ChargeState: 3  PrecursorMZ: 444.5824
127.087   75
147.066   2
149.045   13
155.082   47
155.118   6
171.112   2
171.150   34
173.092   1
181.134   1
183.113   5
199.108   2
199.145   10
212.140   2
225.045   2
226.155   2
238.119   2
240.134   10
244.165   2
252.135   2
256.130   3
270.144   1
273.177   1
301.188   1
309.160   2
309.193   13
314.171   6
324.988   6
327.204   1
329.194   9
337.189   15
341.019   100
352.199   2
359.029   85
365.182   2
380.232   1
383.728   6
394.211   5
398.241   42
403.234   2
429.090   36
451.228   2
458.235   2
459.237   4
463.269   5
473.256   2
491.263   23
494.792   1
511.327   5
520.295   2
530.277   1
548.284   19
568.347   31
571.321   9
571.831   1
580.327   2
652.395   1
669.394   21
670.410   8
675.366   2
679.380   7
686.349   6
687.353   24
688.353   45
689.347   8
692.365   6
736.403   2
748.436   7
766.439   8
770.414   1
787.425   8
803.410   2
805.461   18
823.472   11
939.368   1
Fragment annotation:
a2+ 127.087
b2+ 155.082
y4+ 398.241
y6+ 568.347
b6-H2O+ 491.263
y7+ 669.394
b7-H2O+ 548.284
y9-H2O+ 805.461
y9+ 823.472
y8-H2O+ 748.436
y8++ 383.728
y5+ 511.327
int. PGT 256.130
y13-H2O++ 580.327
y2+ 244.165
int. PGT-H2O 238.119
b3+ 252.135
b10-H2O+ 803.410
y2-H2O+ 226.155
b4+ 309.160
y9-H2O++ 403.234
y3+ 301.188
y4-H2O+ 380.232
Proposed peptide: GPPGTVGPTGLPGPK (very strong, 99%)
Modified residues: none
Theoretical neutral mass: 1330.7245 Da
Error: +0.7 ppm
Explained intensity: 38%
Neutral mass: 1330.725 Da
Residues the ladder does not order: G1-P2, T5-V6, P14-K15

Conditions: The sample was obtained from Homo sapiens. Protease for the digest: trypsin. Fragmentation was done with HCD.